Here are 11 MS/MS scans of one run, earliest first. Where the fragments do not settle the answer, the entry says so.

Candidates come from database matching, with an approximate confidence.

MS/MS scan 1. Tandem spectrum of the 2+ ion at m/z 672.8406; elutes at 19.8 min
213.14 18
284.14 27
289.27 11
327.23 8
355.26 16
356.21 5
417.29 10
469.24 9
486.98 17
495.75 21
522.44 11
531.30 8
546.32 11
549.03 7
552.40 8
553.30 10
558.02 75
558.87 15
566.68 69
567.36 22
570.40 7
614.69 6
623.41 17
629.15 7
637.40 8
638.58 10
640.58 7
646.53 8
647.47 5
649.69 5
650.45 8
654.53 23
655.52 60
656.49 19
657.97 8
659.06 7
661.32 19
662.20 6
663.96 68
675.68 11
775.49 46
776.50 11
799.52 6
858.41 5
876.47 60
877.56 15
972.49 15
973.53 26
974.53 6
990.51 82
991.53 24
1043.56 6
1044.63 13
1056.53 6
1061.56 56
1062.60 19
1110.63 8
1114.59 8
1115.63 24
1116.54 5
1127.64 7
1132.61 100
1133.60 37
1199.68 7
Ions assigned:
- y3, 289.27
- y5, 417.29
- y6, 546.32
- y7, 661.32
- y8, 775.49
- y9, 876.47
- y10, 990.51
- y10++, 495.75
- y11, 1061.56
- y11++, 531.30
- y12, 1132.61
- y12++, 566.68
- y13++, 623.41
- b2, 213.14
- b3, 284.14
- b4, 355.26
- b5, 469.24
- b6, 570.40
- b8, 799.52
- b11, 1056.53
- b12, 1127.64
- y9-H2O, 858.41
- y10-H2O, 972.49
- y10-NH3, 973.53
- y10-H2O++, 486.98
- y11-H2O, 1043.56
- y11-H2O++, 522.44
- y12-H2O, 1114.59
- y12-NH3, 1115.63
- y12-H2O++, 558.02
- b6-H2O, 552.40
- b6-NH3, 553.30
- b12-NH3, 1110.63
- a4, 327.23
- precursor-H2O++, 663.96
- b4 isotope, 356.21
- y7 isotope, 662.20
- y8 isotope, 776.50
- y9 isotope, 877.56
- y10-NH3 isotope, 974.53
- y10 isotope, 991.53
- y11 isotope, 1062.60
- y12-NH3 isotope, 1116.54
- y12 isotope, 1133.60
Best match: VIAANTNDEGAAAK
Probability: 99%
PTMs: none
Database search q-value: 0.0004
Taxon: Butyrivibrio fibrisolvens
Stretches of unproven order: G10-A11, A13-K14

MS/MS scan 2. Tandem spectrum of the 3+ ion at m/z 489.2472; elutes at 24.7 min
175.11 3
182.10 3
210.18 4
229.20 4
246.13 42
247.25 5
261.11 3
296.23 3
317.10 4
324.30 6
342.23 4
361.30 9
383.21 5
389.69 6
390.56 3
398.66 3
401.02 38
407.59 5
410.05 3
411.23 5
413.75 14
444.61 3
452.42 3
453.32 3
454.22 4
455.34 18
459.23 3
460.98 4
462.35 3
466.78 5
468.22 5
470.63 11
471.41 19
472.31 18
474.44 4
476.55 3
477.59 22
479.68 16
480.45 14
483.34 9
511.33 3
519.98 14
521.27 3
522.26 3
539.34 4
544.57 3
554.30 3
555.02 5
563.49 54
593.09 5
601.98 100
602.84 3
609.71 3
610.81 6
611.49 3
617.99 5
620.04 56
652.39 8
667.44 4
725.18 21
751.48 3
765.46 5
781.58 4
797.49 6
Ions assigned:
- y1, 175.11
- y2, 246.13
- y3, 361.30
- y5, 652.39
- y7++, 455.34
- y8++, 519.98
- y9++, 563.49
- y10++, 620.04
- y10+++, 413.75
- y4-H2O, 471.41
- b10-H2O++, 601.98
- precursor-H2O+++, 483.34
Best match: QVLSEKEYQDAR
Probability: 99%
PTMs: none
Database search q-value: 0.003
Taxon: Butyrivibrio fibrisolvens
Stretches of unproven order: Q1-V2, K6-E7, Y8-Q9

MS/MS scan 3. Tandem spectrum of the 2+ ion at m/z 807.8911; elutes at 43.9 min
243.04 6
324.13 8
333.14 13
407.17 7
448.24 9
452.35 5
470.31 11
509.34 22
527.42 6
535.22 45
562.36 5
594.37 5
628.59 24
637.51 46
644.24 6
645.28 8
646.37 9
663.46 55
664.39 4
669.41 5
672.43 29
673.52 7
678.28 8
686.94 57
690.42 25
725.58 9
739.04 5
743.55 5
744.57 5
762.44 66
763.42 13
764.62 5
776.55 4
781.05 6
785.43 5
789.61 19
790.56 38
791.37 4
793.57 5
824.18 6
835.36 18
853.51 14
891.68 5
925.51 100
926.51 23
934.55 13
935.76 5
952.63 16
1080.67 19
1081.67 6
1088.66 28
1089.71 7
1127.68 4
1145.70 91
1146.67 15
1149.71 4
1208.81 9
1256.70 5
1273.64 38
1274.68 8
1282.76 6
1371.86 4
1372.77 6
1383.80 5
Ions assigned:
- y3, 333.14
- y4, 448.24
- y5, 535.22
- y6, 663.46
- y7, 762.44
- y8, 925.51
- y9, 1088.66
- y10, 1145.70
- y11, 1273.64
- y11++, 637.51
- y12, 1372.77
- y12++, 686.94
- y13++, 743.55
- b2, 243.04
- b4, 470.31
- b5, 527.42
- b6, 690.42
- b7, 853.51
- b8, 952.63
- b9, 1080.67
- b11, 1282.76
- b12, 1383.80
- y6-H2O, 645.28
- y6-NH3, 646.37
- y7-H2O, 744.57
- y10-H2O, 1127.68
- y11-NH3, 1256.70
- y11-H2O++, 628.59
- b3-H2O, 324.13
- b4-H2O, 452.35
- b5-H2O, 509.34
- b6-H2O, 672.43
- b7-H2O, 835.36
- b8-H2O, 934.55
- b10-H2O, 1149.71
- y6 isotope, 664.39
- y7 isotope, 763.42
- y8 isotope, 926.51
- b9 isotope, 1081.67
- y9 isotope, 1089.71
- y10 isotope, 1146.67
- y11 isotope, 1274.68
Best match: ELVQGYYVQSDTGR
Probability: 99%
PTMs: none
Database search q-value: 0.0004
Taxon: Butyrivibrio fibrisolvens
Stretches of unproven order: G13-R14

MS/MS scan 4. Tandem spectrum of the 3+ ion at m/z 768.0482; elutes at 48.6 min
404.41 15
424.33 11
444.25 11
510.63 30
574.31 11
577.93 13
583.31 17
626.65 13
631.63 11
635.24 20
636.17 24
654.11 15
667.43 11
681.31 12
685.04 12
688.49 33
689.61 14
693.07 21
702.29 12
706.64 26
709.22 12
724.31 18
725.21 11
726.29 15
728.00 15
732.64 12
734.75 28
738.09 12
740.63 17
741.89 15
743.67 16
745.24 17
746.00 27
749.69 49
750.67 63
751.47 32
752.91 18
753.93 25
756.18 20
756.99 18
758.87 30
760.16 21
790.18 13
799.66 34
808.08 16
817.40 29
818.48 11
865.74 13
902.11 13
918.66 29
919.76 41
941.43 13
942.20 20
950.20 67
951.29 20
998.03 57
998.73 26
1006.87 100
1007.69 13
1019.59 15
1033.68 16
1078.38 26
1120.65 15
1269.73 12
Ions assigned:
- y4, 404.41
- y6, 631.63
- y7, 688.49
- y8, 817.40
- y10, 1033.68
- y11, 1120.65
- y14++, 749.69
- b6, 706.64
- b9, 1019.59
- b9++, 510.63
- b11, 1269.73
- b13++, 743.67
- b14++, 808.08
- b17++, 950.20
- b18++, 1006.87
- b11-H2O++, 626.65
- b12++ or y13++, 693.07
- y9 or b8, 918.66
- y7 isotope, 689.61
- y8 isotope, 818.48
Best match: RNNTGYVLTYSDTEGNIIGSK
Probability: 99%
PTMs: none
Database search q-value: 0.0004
Taxon: Butyrivibrio fibrisolvens
Stretches of unproven order: R1-Y6, L8-T9, D12-T13, N16-I17, G19-K21

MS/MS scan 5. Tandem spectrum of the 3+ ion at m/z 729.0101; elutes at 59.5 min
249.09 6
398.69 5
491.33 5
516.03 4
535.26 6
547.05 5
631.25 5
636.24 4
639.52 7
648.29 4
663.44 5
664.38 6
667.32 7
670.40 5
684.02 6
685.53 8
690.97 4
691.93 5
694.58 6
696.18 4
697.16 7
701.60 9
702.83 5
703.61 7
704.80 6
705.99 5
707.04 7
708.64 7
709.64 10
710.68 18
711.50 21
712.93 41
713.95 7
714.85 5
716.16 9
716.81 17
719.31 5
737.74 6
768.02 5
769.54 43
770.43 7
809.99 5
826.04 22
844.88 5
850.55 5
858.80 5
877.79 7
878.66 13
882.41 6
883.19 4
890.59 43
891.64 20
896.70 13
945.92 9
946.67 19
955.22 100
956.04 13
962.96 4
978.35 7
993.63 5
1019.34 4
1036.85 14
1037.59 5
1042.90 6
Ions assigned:
- y4, 491.33
- y11++, 639.52
- y12++, 712.93
- y13++, 769.54
- y14++, 826.04
- y15++, 890.59
- y16++, 955.22
- y17++, 1036.85
- b4, 535.26
- b5, 648.29
- b16++, 962.96
- y16-H2O++, 945.92
- a2, 249.09
Best match: LYEELLM(ox)DEEGLKDTENK
Probability: 99%
PTMs: oxidation on M7
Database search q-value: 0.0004
Taxon: Butyrivibrio fibrisolvens
Stretches of unproven order: D8-D14, T15-E16, N17-K18

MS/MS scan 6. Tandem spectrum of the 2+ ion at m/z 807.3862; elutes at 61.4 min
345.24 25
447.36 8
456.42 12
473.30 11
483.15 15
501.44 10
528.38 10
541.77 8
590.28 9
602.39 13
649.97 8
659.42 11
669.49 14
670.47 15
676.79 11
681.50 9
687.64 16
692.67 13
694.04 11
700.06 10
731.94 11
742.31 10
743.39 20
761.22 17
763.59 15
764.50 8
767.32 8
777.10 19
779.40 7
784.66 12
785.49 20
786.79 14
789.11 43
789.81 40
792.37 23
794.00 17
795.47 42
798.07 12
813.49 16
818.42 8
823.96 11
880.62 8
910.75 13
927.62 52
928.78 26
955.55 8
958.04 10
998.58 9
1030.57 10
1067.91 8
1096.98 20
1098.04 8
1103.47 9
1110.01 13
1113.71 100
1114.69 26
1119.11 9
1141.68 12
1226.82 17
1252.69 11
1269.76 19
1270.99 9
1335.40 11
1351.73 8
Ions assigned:
- y3, 345.24
- y7, 813.49
- y8, 927.62
- y9, 1113.71
- y10, 1226.82
- b5, 501.44
- b9, 955.55
- b10, 1141.68
- b11, 1269.76
- y4-NH3, 456.42
- b6-H2O, 669.49
- b6-NH3, 670.47
- b8-H2O, 880.62
- b11-NH3, 1252.69
- y4 or a5, 473.30
- y5 or a6, 659.42
- y8 isotope, 928.78
- y9 isotope, 1114.69
Best match: DGNTIWNPGWQPTK
Probability: 99%
PTMs: none
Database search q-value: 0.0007
Taxon: Butyrivibrio fibrisolvens
Stretches of unproven order: D1-T4, P8-G9, P12-K14

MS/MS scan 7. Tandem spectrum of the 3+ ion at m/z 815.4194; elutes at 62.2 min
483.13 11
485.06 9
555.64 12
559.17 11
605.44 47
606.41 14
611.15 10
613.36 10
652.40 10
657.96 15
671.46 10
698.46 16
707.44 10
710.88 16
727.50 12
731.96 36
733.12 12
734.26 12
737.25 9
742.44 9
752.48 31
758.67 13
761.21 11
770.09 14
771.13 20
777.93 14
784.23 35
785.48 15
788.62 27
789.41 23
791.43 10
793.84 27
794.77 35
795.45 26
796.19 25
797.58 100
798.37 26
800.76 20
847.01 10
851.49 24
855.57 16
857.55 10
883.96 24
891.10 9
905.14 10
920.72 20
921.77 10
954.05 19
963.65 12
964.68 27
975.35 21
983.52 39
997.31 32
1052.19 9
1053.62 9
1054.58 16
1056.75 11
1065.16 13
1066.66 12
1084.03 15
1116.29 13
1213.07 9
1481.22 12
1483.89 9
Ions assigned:
- y5, 605.44
- y6, 752.48
- y7, 851.49
- y8, 964.68
- y14++, 795.45
- b7, 671.46
- b9, 855.57
- b10, 983.52
- b16++, 797.58
- b17++, 847.01
- b18++, 920.72
- b20++, 997.31
- b16-H2O++, 788.62
- y5 isotope, 606.41
Best match: TIQAAADIAQPGDEVIVM(ox)PGIYR
Probability: 90%
PTMs: oxidation on M18
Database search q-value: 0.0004
Taxon: Butyrivibrio fibrisolvens
Stretches of unproven order: T1-D7, I8-A9, P11-V15, P19-G20, I21-R23

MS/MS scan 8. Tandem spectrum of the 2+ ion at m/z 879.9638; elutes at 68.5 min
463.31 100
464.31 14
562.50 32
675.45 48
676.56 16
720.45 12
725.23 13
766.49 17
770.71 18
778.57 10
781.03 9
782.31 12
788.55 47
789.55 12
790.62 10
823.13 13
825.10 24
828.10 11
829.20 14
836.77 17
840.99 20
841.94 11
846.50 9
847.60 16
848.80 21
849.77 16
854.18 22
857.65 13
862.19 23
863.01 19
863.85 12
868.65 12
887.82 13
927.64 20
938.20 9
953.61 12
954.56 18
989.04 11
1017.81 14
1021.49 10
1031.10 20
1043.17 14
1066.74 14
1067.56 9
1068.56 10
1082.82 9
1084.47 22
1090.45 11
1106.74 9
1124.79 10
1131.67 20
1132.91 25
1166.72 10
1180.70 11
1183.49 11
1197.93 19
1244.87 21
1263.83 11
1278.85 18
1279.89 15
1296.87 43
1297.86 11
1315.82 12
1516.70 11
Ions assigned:
- y5, 463.31
- y6, 562.50
- y7, 675.45
- y8, 788.55
- y11, 1131.67
- y12, 1244.87
- y15++, 766.49
- b10, 1084.47
- b12, 1296.87
- b9-H2O, 953.61
- b9-NH3, 954.56
- b10-H2O, 1066.74
- b11-NH3, 1180.70
- b12-H2O, 1278.85
- y5 isotope, 464.31
- y7 isotope, 676.56
- y8 isotope, 789.55
- b12-H2O isotope, 1279.89
- b12 isotope, 1297.86
Best match: LNTADIDEVILVGGSSR
Probability: 99%
PTMs: none
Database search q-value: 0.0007
Taxon: Xylanibacter ruminicola
Stretches of unproven order: L1-N2, T3-D5, D7-V9, G13-R17

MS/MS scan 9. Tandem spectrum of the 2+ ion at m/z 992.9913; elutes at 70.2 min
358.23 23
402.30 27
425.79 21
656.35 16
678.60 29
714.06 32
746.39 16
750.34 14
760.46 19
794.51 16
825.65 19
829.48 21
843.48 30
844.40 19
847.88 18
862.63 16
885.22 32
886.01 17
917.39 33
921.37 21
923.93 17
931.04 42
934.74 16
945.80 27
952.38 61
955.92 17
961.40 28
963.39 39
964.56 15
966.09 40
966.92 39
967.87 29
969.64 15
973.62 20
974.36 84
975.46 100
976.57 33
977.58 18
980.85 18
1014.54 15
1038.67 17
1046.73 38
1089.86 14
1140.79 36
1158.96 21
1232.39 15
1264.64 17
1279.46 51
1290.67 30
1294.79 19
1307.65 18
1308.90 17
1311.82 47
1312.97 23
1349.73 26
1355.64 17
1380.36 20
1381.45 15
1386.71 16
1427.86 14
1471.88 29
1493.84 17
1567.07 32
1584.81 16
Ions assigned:
- y4, 402.30
- y6, 678.60
- y8, 862.63
- y10, 1140.79
- y12, 1311.82
- y13++, 714.06
- b12, 1307.65
- y12-NH3, 1294.79
- b3-NH3, 358.23
- b6-H2O, 656.35
- b12-NH3, 1290.67
- y12 isotope, 1312.97
Best match: QVM(ox)ALDGNYDLAYIGIGR
Probability: 90%
PTMs: oxidation on M3
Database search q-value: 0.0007
Taxon: Butyrivibrio fibrisolvens
Stretches of unproven order: Q1-L5, G7-N8, Y9-D10, L11-A12, Y13-I14, G15-R18

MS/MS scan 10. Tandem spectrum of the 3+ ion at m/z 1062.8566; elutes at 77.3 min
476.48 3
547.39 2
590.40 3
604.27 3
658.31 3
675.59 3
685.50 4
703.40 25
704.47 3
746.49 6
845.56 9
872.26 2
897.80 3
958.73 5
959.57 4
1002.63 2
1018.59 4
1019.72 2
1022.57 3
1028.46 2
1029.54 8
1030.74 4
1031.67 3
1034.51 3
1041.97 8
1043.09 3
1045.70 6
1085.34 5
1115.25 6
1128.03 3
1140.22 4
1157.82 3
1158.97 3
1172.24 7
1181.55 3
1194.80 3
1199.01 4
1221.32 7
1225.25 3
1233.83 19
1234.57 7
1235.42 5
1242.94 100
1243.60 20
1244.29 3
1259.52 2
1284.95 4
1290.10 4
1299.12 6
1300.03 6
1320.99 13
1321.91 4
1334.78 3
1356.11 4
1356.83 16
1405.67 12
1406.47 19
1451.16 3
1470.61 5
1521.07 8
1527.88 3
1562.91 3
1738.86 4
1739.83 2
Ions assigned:
- y4, 476.48
- y5, 547.39
- y7, 746.49
- y8, 845.56
- y9, 958.73
- y11, 1157.82
- y22++, 1242.94
- y23++, 1299.12
- y24++, 1334.78
- b7, 590.40
- b8, 703.40
- b11, 1018.59
- b21++, 1115.25
- b23++, 1221.32
- b25++, 1320.99
- b27++, 1405.67
- b29++, 1521.07
- y14-H2O, 1527.88
- y22-H2O++, 1233.83
- b8-H2O, 685.50
- b8 isotope, 704.47
- b11 isotope, 1019.72
Best match: AVAGGYAIPAFNFNTM(ox)EQMQAIVQAAVETK
Probability: 60%
Alternatives: AVAGGYAIPAFNFNTMEQM(ox)QAIVQAAVETK (25%)
The peaks do not settle the modification site.

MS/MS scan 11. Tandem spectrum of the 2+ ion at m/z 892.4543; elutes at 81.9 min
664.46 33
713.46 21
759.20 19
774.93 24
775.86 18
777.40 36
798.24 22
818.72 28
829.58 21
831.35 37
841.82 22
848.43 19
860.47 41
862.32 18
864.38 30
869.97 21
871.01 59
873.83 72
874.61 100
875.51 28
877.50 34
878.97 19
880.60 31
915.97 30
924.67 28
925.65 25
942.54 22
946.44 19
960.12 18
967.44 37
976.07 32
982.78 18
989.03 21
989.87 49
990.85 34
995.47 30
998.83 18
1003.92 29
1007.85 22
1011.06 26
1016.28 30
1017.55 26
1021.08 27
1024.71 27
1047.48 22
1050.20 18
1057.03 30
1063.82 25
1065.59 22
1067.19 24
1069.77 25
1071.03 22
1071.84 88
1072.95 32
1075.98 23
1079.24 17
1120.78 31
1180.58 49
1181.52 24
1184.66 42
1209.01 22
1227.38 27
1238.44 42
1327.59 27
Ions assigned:
- y5, 664.46
- y6, 777.40
- y7, 924.67
- y8, 1071.84
- y9, 1184.66
- b8, 713.46
- b9, 860.47
- b11, 1120.78
- y8 isotope, 1072.95
Best match: DGGAADILFFIDNIFR
Probability: 90%
PTMs: none
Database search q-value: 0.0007
Taxon: Xylanibacter ruminicola
Stretches of unproven order: D1-I7, D12-R16

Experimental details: The proteins had been digested by trypsin. The data were collected using CID fragmentation. Fragment m/z values are accurate only to about 0.5.